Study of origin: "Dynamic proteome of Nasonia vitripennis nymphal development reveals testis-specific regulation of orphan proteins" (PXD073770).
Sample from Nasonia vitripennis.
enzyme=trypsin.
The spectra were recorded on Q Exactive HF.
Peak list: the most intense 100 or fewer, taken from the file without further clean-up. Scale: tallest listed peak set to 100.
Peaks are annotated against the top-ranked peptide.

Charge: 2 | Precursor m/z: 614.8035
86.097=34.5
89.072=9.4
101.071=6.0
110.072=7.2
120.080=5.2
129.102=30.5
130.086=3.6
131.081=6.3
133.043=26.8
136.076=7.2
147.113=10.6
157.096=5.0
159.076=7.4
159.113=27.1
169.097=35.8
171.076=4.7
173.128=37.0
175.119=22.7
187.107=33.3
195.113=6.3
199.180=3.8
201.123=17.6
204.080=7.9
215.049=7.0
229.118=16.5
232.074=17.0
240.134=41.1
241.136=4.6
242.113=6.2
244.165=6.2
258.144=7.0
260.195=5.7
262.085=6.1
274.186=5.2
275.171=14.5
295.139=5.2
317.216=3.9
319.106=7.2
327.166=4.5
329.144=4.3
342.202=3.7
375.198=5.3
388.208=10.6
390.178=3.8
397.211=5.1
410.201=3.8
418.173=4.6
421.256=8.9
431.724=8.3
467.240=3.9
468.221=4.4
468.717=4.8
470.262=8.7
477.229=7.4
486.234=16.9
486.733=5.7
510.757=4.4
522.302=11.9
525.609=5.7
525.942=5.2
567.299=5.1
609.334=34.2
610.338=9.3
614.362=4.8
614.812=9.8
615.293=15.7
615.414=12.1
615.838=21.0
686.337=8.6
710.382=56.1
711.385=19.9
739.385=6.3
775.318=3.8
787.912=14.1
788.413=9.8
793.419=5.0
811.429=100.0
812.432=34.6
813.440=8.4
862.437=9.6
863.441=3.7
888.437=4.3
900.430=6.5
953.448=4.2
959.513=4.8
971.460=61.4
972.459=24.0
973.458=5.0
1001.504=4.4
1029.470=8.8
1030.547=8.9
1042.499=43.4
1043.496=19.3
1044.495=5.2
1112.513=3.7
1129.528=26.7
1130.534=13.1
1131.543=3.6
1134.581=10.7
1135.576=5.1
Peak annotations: 175.119 = y1 +R, 274.186 = y2 +V, 421.256 = y3 +F, 522.302 = y4 +T, 609.334 = y5 +S, 710.382 = y6 +T, 811.429 = y7 +T, 971.460 = y8 +C[+57.0215], 486.234 = y8++, 1042.499 = y9 +A, 1129.528 = y10 +S, 187.107 = b2 +VS, 258.144 = b3 +A, 418.173 = b4 +C[+57.0215], 793.419 = y7-H2O, 397.211 = y7-H2O++, 953.448 = y8-H2O, 477.229 = y8-H2O++, 169.097 = b2-H2O, 240.134 = b3-H2O, 159.113 = a2, 390.178 = a4, 131.081 = internal SA-CO, 159.076 = internal SA, 204.080 = internal AC[+57.0215]-CO, 232.074 = internal AC[+57.0215], 262.085 = internal C[+57.0215]T, 319.106 = internal SAC[+57.0215], 120.080 = F immonium, 133.043 = C(cam) immonium, 241.136 = b3-H2O isotope, 486.733 = y8++ isotope, 610.338 = y5 isotope, 711.385 = y6 isotope, 812.432 = y7 isotope, 813.440 = y7 2nd isotope, 972.459 = y8 isotope, 973.458 = y8 2nd isotope, 1043.496 = y9 isotope, 1044.495 = y9 2nd isotope, 1130.534 = y10 isotope, 1131.543 = y10 2nd isotope
First choice: VSAC[+57.0215]TTSTFVR
Match confidence: confident
Calculated mass: 1227.5918 Da; Matched intensity: 61%; Neutral mass: 1227.592 Da
Likely interfering peptide: SLEDVSEPEPK (2+, m/z 615.30): 147.113 = y1, 201.123 = b2, 244.165 = y2, 470.262 = y4, 686.337 = y6, 900.430 = y8, 1029.470 = y9